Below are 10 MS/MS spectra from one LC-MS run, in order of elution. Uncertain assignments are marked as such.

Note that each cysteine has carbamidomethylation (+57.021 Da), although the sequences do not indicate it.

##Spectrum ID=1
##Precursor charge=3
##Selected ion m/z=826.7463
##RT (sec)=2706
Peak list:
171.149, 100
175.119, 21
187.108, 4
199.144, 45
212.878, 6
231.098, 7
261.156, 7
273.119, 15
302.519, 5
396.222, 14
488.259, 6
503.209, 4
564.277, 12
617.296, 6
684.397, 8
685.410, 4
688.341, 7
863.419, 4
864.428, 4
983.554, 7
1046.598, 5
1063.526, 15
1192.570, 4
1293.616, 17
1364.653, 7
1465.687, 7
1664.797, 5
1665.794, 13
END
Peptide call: VVSGQTEIAQTATEGW(+3.99)KAENAQR - 85%
Ion assignments:
y1 +R: 175.119
y4 +NAQ: 488.259
y5 +E: 617.296
y6 +A: 688.341
y9 +GW(+3.99)K: 1063.526
y10 +E: 1192.570
y11 +T: 1293.616
y12 +A: 1364.653
y15 +AQT: 1664.797
b2 +VV: 199.144
a2: 171.149
int(VS): 187.108
int(TE): 231.098
int(SGQ): 273.119

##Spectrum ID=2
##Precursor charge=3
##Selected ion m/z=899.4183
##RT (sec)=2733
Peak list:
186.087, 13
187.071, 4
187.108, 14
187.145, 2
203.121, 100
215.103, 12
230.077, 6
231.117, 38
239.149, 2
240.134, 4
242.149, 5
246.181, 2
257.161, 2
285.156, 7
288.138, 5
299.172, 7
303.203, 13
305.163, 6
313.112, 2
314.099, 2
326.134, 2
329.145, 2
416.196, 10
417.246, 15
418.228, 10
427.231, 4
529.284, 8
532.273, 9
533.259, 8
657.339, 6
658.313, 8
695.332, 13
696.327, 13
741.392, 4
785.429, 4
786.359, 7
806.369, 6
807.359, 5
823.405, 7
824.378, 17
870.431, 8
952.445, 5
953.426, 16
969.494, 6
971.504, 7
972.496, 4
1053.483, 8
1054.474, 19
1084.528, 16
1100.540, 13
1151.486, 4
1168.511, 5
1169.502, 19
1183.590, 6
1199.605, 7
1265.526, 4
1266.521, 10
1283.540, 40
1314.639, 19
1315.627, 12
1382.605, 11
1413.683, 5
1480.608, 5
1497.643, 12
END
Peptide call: MVGQLQKGEEVDVNDTEQYDN(+0.98)GVK - 85% / MVGQLQKGEEVDVNDTEQ(+0.98)YDNGVK - 15%
Ion assignments (best match):
y2 +VK: 246.181
y3 +G: 303.203
y4 +N(+0.98): 418.228
y5 +D: 533.259
y6 +Y: 696.327
y7 +Q: 824.378
y8 +E: 953.426
y9 +T: 1054.474
y10 +D: 1169.502
y11 +N: 1283.540
y12 +V: 1382.605
y13 +D: 1497.643
b2 +MV: 231.117
b3 +G: 288.138
b4 +Q: 416.196
b5 +L: 529.284
b6 +Q: 657.339
b7 +K: 785.429
b9 +GE: 971.504
b10 +E: 1100.540
b11 +V: 1199.605
b12 +D: 1314.639
b13 +V: 1413.683
y7-H2O: 806.369
y7-NH3: 807.359
y10-H2O: 1151.486
y11-H2O: 1265.526
y11-NH3: 1266.521
y13-NH3: 1480.608
a2: 203.121
int(GQ): 186.087
int(GE): 187.071
int(VD-CO): 187.108
int(VD): 215.103
int(ND): 230.077
int(QL): 242.149
int(QK): 257.161
int(VGQ): 285.156
int(GQL): 299.172
int(DVN): 329.145
int(GQLQ): 427.231

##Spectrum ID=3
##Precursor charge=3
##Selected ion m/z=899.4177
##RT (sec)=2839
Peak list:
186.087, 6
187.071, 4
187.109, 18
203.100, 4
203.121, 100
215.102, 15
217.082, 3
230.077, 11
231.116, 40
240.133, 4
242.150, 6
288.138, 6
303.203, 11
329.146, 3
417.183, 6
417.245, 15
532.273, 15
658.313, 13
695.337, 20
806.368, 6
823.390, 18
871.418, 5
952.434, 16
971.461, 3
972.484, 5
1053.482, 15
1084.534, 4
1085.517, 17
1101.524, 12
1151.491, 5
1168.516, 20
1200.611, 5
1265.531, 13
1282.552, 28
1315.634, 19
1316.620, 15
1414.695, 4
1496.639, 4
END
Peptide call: MVGQ(+0.98)LQKGEEVDVNDTEQYDNGVK - 85% / MVGQLQ(+0.98)KGEEVDVNDTEQYDNGVK - 10%
Ion assignments (best match):
y3 +GVK: 303.203
y4 +N: 417.245
y5 +D: 532.273
y6 +Y: 695.337
y7 +Q: 823.390
y8 +E: 952.434
y9 +T: 1053.482
y10 +D: 1168.516
y11 +N: 1282.552
y13 +DV: 1496.639
b2 +MV: 231.116
b3 +G: 288.138
b4 +Q(+0.98): 417.183
b6 +LQ: 658.313
b9 +KGE: 972.484
b10 +E: 1101.524
b11 +V: 1200.611
b12 +D: 1315.634
b13 +V: 1414.695
y7-NH3: 806.368
y10-NH3: 1151.491
y11-NH3: 1265.531
a2: 203.121
int(GQ(+0.98)): 187.071
int(VD-CO): 187.109
int(VD): 215.102
int(DT): 217.082
int(ND): 230.077
int(LQ): 242.150
int(DVN): 329.146

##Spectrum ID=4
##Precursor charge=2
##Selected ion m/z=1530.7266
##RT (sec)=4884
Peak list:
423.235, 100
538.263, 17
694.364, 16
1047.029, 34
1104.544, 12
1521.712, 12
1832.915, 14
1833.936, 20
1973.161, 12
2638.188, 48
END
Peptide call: SETFTTADDN(+0.98)QPSVAIQVFQGERDFTR - 25% / SETFTTADDNQPSVAIQ(+0.98)VFQGERDFTR - 10% / SETFTTADDNQPSVAIQVFQ(+0.98)GERDFTR - 10% / SETFTTADDNQ(+0.98)PSVAIQVFQGERDFTR - 10%
Ion assignments (best match):
y3 +FTR: 423.235
y4 +D: 538.263
y5 +R: 694.364
y18++: 1047.029
y19++ +D: 1104.544
b24: 2638.188
y16-NH3: 1832.915
precursor-H2O++: 1521.712

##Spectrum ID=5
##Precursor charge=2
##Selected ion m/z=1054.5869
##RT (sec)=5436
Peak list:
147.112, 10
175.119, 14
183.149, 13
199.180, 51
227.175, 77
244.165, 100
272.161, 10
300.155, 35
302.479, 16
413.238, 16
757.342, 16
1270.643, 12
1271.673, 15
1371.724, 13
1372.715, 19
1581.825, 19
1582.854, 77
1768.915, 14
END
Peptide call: ILIGEPLTSQQVDDQLLPK with an M+1 precursor - 90%
Ion assignments:
y1 +K: 147.112
y2 +P: 244.165
y11: 1270.643
y12 +T: 1371.724
y14 +PL: 1581.825
b2 +IL: 227.175
a2: 199.180
int(IGE): 300.155
int(LIGE): 413.238

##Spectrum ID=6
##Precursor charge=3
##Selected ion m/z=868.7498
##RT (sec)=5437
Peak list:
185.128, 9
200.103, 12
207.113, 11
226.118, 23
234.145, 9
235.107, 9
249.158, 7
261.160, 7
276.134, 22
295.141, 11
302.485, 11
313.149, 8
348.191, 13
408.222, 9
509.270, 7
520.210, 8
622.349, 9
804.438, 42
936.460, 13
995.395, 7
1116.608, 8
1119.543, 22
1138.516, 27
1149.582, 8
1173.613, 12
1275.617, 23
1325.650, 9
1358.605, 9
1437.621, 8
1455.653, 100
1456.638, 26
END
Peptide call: PAGSLTLFSFQPGYSDSMKEAGWK - 90%
Ion assignments:
y8: 936.460
y10 +SD: 1138.516
y12 +GY: 1358.605
y13 +P: 1455.653
b3 +PAG: 226.118
b4 +S: 313.149
b11: 1149.582
y13-H2O: 1437.621
b4-H2O: 295.141
b5-H2O: 408.222
b6-H2O: 509.270
b7-H2O: 622.349
int(FS-CO): 207.113
int(FS): 235.107
int(LF): 261.160
int(FQ): 276.134
int(LFS): 348.191

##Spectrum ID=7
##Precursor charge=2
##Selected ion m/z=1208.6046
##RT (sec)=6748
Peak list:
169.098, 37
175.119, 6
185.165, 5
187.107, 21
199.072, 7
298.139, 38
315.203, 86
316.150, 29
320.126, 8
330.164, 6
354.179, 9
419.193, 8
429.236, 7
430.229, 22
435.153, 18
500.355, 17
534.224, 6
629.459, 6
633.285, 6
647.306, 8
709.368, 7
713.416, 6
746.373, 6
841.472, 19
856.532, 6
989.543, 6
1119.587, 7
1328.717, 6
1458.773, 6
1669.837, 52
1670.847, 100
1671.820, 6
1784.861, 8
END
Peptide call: VIDGFDVPDEGATQDAVADLLVR with an M+1 precursor - 45% / VIDGFDVPEDGATQDAVADLIVR with an M+1 precursor - 40%
Ion assignments (best match):
y1 +R: 175.119
y4 +LLV: 500.355
y8: 856.532
y13: 1328.717
y16 +PDE: 1669.837
b6: 647.306
b7 +V: 746.373
a2: 185.165
y16 13C: 1670.847

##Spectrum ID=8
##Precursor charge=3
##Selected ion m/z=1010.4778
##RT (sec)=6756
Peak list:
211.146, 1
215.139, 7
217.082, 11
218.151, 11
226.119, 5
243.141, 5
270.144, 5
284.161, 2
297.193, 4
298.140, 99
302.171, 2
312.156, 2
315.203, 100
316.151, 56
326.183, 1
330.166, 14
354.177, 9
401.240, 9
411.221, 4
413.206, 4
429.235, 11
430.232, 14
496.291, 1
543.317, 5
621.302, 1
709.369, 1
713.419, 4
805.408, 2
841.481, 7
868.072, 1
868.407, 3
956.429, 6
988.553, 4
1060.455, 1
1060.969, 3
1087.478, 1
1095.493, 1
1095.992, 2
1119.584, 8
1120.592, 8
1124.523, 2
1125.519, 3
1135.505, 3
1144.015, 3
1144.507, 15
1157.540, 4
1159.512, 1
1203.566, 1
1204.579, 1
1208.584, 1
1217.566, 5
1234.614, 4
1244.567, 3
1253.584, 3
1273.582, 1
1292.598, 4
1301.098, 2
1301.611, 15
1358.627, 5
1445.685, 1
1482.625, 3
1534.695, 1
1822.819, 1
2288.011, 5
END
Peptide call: VSELPAGQGLNAATGEYVDMFGAGIIDPAK plus a calcium ion in place of two protons (+37.947 Da), site not determined - 40%
Ion assignments:
y2 +AK: 218.151
y3 +P: 315.203
y4 +D: 430.232
y5 +I: 543.317
y7 +GI: 713.419
y9 +GA: 841.481
y10 +F: 988.553
y11 +M: 1119.584
y12 +D: 1234.614
y21++: 1095.992
y22++ +G: 1124.523
y26++: 1301.098
b3 +VSE: 316.151
b4 +L: 429.235
y3-H2O: 297.193
y4-NH3: 413.206
y21-NH3++: 1087.478
y26-NH3++: 1292.598
b3-H2O: 298.140
b4-H2O: 411.221
a4: 401.240
int(LP): 211.146
int(SE): 217.082
int(PAG): 226.119
int(SEL-H2O): 312.156
int(SEL): 330.166
int(PAGQ): 354.177
y11 13C: 1120.592

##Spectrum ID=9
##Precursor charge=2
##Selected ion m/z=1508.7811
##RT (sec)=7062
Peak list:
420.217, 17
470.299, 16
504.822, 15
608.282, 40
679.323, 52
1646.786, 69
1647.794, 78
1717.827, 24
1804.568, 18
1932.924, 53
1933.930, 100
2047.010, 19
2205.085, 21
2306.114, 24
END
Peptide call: IVVTGIGATSAIGGTAPENWTN(+0.98)LLAGMSGTR - 45% / IVVTGIGATSAIGGTAPEN(+0.98)WTNLLAGMSGTR - 30%
Ion assignments (best match):
y4: 420.217
y6 +GM: 608.282
y7 +A: 679.323
y15: 1647.794
y19: 1933.930
y20 +I: 2047.010
y22 +SA: 2205.085
y23 +T: 2306.114
b5: 470.299

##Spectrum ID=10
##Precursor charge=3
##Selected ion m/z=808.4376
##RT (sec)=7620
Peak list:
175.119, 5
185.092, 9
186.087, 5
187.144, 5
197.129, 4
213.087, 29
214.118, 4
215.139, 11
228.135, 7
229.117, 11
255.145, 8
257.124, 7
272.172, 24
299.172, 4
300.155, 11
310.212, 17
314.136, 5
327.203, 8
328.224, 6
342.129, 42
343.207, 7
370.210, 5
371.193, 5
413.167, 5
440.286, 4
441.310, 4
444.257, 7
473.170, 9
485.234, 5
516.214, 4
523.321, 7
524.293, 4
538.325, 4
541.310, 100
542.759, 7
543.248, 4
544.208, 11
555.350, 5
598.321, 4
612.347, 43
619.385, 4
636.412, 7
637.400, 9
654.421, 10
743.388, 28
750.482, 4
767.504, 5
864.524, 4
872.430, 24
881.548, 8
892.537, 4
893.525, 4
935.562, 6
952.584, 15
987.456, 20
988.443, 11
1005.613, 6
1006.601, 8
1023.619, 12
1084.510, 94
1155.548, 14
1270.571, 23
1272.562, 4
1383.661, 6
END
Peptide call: LTILNVLNSAIDAPDEMAPTAPR with an M+1 precursor - 85%
Ion assignments:
y1 +R: 175.119
y2 +P: 272.172
y3 +A: 343.207
y4 +T: 444.257
y5 +P: 541.310
y6 +A: 612.347
y7 +M: 743.388
y8 +E: 872.430
y9 +D: 987.456
y10 +P: 1084.510
y10++: 542.759
y11 +A: 1155.548
y12 +D: 1270.571
y13 +I: 1383.661
b2 +LT: 215.139
b3 +I: 328.224
b4 +L: 441.310
b5 +N: 555.350
b6 +V: 654.421
b7 +L: 767.504
b8 +N: 881.548
y2-NH3: 255.145
y4-NH3++: 214.118
b2-H2O: 197.129
b3-H2O: 310.212
b5-NH3: 538.325
b6-H2O: 636.412
b7-NH3: 750.482
b8-NH3: 864.524
a2: 187.144
int(PD-CO): 185.092
int(PD): 213.087
int(LN): 228.135
int(ID): 229.117
int(AID): 300.155
int(LNV): 327.203
int(PDE): 342.129
int(AIDA): 371.193
int(APDE): 413.167
int(ILNV): 440.286
int(PDEM): 473.170
int(PDEMA): 544.208

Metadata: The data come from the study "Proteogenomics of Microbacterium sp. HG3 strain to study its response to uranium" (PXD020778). Organism of origin: Microbacterium sp. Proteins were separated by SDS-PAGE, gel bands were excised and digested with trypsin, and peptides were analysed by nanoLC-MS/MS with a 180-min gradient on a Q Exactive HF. Recorded for this sample: strain: HG3. Protease for the digest: trypsin. Spectra were acquired on Q Exactive HF.